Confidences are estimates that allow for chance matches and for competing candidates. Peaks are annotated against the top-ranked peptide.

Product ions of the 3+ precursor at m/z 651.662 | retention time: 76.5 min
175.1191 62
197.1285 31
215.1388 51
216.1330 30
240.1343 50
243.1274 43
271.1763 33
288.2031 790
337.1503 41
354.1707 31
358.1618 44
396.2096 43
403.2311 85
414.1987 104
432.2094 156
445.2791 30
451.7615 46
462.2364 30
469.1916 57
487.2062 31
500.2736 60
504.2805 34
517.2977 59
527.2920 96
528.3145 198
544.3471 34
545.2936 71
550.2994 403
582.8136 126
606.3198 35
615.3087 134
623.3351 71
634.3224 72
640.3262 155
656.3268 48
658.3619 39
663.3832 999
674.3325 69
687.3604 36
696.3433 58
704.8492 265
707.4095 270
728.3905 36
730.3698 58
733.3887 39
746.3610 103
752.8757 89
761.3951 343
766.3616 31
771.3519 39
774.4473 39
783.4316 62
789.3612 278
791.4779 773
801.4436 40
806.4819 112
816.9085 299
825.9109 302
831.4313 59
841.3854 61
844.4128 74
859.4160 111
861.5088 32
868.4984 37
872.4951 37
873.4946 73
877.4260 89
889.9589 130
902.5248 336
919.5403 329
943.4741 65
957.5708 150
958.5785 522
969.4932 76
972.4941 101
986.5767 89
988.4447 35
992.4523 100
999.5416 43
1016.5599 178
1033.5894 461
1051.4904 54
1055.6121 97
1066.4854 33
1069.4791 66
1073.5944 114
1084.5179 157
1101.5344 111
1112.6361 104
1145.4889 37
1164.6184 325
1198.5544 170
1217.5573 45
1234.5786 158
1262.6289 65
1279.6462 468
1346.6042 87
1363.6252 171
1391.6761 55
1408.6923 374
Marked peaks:
y1: 175.1191
y2: 288.2031
y3: 403.2311
y4: 550.2994
y5: 663.3832
y6: 791.4779
y7: 919.5403
y8: 1033.5894
y8(2+): 517.2977
y9: 1164.6184
y9(2+): 582.8136
y10: 1279.6462
y10(2+): 640.3262
y11: 1408.6923
y11(2+): 704.8492
y12(2+): 761.3951
y13(2+): 825.9109
y14(2+): 889.9589
b4: 432.2094
b5: 545.2936
b6: 674.3325
b7: 789.3612
y2-NH3: 271.1763
y6-NH3: 774.4473
y7-NH3(2+): 451.7615
y8-NH3: 1016.5599
y10-NH3: 1262.6289
y11-NH3: 1391.6761
y12-NH3(2+): 752.8757
y13-H2O(2+): 816.9085
b4-H2O: 414.1987
b6-H2O: 656.3268
b7-H2O: 771.3519
b10-NH3: 1145.4889
int. SK: 216.1330
int. LED: 358.1618
int. ELED: 487.2062
int. KELE: 500.2736
int. KLFD: 504.2805
Best candidate: SSKELEDMNQKLFDLR
Est. probability: 99%
Chemical formula: C83H137N23O29S
Theoretical neutral mass: 1951.9673 Da
Backbone bonds with an ion: 14 of 15
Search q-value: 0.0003
Stretches of unproven order: none

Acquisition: Sample species: Mus musculus. Recorded for this sample: strain: CBB6F1; material: mandible (dentary); genotype: wild type; treatment: post-mortem at 21 °C; time: 24 h post-mortem. Proteins were subjected to digestion with trypsin. Data were collected on Q Exactive.